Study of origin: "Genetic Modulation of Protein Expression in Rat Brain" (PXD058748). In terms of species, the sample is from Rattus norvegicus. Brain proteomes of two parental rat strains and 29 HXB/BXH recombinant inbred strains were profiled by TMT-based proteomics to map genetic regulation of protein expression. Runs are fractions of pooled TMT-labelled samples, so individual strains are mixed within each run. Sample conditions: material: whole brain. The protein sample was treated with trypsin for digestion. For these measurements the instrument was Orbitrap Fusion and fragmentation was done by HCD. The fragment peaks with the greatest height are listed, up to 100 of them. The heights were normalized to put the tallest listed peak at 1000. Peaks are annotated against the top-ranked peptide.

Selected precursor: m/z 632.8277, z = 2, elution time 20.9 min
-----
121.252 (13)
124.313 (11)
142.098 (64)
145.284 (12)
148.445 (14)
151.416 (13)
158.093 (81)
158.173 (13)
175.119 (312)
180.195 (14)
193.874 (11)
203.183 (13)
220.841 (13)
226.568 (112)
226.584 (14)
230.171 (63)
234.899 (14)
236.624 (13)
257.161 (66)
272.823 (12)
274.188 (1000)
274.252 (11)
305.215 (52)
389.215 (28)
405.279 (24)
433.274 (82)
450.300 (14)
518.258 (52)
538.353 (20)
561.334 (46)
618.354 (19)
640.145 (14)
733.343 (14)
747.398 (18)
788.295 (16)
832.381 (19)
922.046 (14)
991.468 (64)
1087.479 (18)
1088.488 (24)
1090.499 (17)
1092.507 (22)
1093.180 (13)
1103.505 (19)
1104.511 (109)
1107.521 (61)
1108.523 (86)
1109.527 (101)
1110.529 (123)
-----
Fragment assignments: 175.119 -> y1 +R; 274.188 -> y2 +V; 389.215 -> y3 +D; 518.258 -> y4 +E; 832.381 -> y7 +QGE; 433.274 -> b1 +(+304.21)-Q; 561.334 -> b2 +Q; 618.354 -> b3 +G; 747.398 -> b4 +E; 991.468 -> b6 +ED; 158.093 -> y1-17; 257.161 -> y2-17; 405.279 -> a1; 305.215 -> tag ion
Top candidate: (+304.21)-QQGEEDVR - 0.99
Modified residues: a TMTpro tag on the N-terminus | Theoretical neutral mass: 1263.6380 Da | Precursor mass error: +2.3 ppm | Cleavages seen: 7 of 7 | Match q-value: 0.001 | Protein: CUGBP, Elav-like family member 6 (Celf6, A0A8I6GE07) | Taxon: Rattus norvegicus